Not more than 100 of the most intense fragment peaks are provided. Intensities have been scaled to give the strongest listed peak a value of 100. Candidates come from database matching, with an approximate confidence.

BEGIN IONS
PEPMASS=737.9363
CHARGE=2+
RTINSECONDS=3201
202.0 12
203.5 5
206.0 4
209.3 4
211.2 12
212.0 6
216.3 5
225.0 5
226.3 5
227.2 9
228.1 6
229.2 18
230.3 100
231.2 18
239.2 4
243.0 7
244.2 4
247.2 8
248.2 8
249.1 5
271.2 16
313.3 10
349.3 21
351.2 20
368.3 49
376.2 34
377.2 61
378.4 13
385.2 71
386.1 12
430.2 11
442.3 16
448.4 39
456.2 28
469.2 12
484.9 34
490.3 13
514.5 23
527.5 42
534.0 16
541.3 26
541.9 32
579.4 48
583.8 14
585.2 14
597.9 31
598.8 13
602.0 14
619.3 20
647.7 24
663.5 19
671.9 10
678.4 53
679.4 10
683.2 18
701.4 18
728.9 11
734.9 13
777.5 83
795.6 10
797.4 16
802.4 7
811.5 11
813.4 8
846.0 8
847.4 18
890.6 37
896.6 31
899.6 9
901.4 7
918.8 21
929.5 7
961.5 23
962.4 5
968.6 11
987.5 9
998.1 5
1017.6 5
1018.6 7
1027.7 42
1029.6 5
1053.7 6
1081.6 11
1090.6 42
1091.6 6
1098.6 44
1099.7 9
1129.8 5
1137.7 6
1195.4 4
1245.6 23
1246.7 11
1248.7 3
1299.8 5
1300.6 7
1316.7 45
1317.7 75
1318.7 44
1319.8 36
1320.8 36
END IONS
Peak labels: 385.2 [y3+], 585.2 [y5+], 797.4 [y7+], 896.6 [y8+], 1027.7 [y9+], 1098.6 [y10+], 377.2 [b1+], 448.4 [b2+], 579.4 [b3+], 678.4 [b4+], 777.5 [b5+], 890.6 [b6+], 961.5 [b7+], 1090.6 [b8+], 271.2 [y2-NH3+], 368.3 [y3-NH3+], 430.2 [b2-H2O+], 349.3 [a1+], 514.5 [y4+ or y9++], 728.9 [parent-H2O++], 378.4 [b1+ isotope], 386.1 [y3+ isotope], 679.4 [b4+ isotope], 962.4 [b7+ isotope], 1091.6 [b8+ isotope], 1099.7 [y10+ isotope]
Proposed peptides: {"[TMT6plex]-FAMVVIAEPLR": "firm"}
Modifications: a TMT 6/10/11-plex tag on the N-terminus
Elemental formula: C66[13C]4H116N15[15N]O16S
Mass error: +0.0 ppm
Intensity explained: 40%
Bonds covered: 8 of 10
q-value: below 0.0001
Stretches of unproven order: P9-R11

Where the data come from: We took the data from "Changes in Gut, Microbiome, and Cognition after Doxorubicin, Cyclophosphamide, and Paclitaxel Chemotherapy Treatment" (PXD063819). Sampled organism(s): Mus musculus. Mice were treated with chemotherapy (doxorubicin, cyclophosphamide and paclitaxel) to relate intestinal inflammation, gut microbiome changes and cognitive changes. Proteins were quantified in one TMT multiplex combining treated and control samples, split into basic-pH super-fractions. Protein reduced, alkylated, chloroform/methanol extracted, trypsin digested, TMT 10-plex labelled and pooled; high-pH reversed-phase fractionation into 18 super-fractions; nanoLC C18 on Orbitrap Eclipse with SPS-MS3 reporter quantification. Digest: trypsin. Data were collected on Orbitrap Eclipse. Fragment tolerance: 0.5 m/z.